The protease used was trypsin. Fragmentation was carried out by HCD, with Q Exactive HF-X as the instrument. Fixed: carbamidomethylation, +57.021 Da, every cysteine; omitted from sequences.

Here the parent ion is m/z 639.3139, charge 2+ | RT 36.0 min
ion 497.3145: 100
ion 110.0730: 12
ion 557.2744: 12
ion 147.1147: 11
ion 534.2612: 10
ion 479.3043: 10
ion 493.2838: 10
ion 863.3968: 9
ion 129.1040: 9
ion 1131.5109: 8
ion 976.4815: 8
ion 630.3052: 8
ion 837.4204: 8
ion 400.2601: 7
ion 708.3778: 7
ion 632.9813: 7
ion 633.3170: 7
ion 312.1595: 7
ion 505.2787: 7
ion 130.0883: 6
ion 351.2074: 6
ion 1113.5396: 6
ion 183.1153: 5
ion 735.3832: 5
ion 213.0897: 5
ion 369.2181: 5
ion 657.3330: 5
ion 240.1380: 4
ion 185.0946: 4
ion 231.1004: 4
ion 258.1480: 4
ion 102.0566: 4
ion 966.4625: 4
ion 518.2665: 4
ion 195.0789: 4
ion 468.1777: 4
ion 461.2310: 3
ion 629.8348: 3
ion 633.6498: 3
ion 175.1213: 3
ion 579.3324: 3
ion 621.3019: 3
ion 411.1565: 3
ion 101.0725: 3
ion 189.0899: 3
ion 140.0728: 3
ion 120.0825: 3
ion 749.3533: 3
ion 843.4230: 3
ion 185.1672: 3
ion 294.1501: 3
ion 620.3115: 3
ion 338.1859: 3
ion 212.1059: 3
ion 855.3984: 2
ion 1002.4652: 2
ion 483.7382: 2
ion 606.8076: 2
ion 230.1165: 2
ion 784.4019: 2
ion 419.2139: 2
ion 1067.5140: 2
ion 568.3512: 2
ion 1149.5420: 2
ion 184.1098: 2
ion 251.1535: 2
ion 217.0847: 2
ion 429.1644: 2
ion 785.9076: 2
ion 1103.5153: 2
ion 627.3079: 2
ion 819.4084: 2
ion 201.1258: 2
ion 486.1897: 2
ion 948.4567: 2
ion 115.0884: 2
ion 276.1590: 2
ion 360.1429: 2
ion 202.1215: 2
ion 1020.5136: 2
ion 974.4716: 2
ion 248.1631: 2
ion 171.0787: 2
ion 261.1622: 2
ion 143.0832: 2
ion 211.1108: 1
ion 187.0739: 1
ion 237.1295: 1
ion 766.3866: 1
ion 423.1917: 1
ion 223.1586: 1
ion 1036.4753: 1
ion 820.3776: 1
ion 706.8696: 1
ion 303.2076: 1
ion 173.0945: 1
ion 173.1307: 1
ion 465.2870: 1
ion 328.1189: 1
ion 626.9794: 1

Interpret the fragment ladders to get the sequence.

A neutral mass of 1276.613 Da follows from the precursor at m/z 639.3139 with charge 2+.

y ladder from the C-terminus, baseline water + proton = 19.018:
y1 147.1147: +128.0969 = K
y2 276.1590: +129.0443 = E
y4 579.3324: +303.1734 = a mass that would fit F + R
y5 708.3778: +129.0454 = E
y6 837.4204: +129.0426 = E
y7 966.4625: +129.0421 = E
y8 1067.5140: +101.0515 = T
Beyond the last y ion, up to the whole peptide (MH+): 210.11 = unidentified residues

The b-ion series, read from the N-terminus, with a start of 1.007 (one proton):
b ion 211.1108: +210.1035 = unidentified residues
b ion 312.1595: +101.0487 = T
b ion 855.3984: +543.2389 = unidentified residues
b ion 1002.4652: +147.0668 = F
b ion 1131.5109: +129.0457 = E
Whole peptide (MH+, less water) minus the last b ion: 128.10 = K

b 855.3984 plus y 579.3324 differs from the neutral mass plus two protons by 156.10 = R

Sequence with mass gaps: <210.1035>TEEERFEK.

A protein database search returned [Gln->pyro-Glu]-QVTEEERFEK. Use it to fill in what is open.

210.1035 = [Gln->pyro-Glu]-QV (calculated 210.100)
Peptide mass: 1276.594 Da (calculated).

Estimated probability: 0.99
Ions assigned: 101.0725 is imm(Q), 102.0566 is imm(E), 120.0825 is imm(F), 129.1040 is y_1-H2O, 130.0883 is y_1-NH3, 147.1147 is y_1, 183.1153 is a_2, 211.1108 is b_2, 258.1480 is y_2-H2O, 276.1590 is y_2, 294.1501 is b_3-H2O, 312.1595 is b_3, 360.1429 is internal-TEE, 419.2139 is y_6 2+, 423.1917 is b_4-H2O, 483.7382 is y_7 2+, 534.2612 is y_8 2+, 579.3324 is y_4, 630.3052 is p-H2O 2+, 708.3778 is y_5, 819.4084 is y_6-H2O, 837.4204 is y_6, 855.3984 is b_7, 948.4567 is y_7-H2O, 966.4625 is y_7, 974.4716 is a_8, 1002.4652 is b_8, 1067.5140 is y_8, 1103.5153 is a_9, 1131.5109 is b_9